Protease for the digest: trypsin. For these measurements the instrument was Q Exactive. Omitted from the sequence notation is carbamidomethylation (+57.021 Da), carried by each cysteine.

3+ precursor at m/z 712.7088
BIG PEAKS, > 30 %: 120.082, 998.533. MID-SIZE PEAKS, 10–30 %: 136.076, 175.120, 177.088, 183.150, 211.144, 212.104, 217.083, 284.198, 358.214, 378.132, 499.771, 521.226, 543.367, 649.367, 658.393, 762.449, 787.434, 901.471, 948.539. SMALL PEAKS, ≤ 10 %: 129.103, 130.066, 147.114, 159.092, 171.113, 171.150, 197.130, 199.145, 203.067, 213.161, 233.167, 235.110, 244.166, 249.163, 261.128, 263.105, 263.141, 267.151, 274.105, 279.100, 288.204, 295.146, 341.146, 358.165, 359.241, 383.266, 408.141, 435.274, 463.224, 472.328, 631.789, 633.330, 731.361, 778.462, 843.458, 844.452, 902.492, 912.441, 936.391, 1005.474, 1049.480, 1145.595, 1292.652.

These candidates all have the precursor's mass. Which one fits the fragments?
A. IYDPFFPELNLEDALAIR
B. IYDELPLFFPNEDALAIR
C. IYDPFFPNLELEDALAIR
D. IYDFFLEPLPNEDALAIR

B.

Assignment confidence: very strong
Peak labels: [(175.120, "y1"), (288.204, "y2"), (359.241, "y3"), (472.328, "y4"), (543.367, "y5"), (658.393, "y6"), (787.434, "y7"), (901.471, "y8"), (998.533, "y9"), (499.771, "y9²⁺"), (1145.595, "y10"), (1292.652, "y11"), (521.226, "b4"), (731.361, "b6"), (844.452, "b7"), (249.163, "a2"), (183.150, "int LP-CO"), (211.144, "int LP"), (212.104, "int PN"), (267.151, "int FF-CO"), (279.100, "int YD"), (295.146, "int FF"), (341.146, "int PNE"), (358.165, "int DEL"), (358.214, "int PLF"), (408.141, "int YDE"), (120.082, "imm. F"), (136.076, "imm. Y")]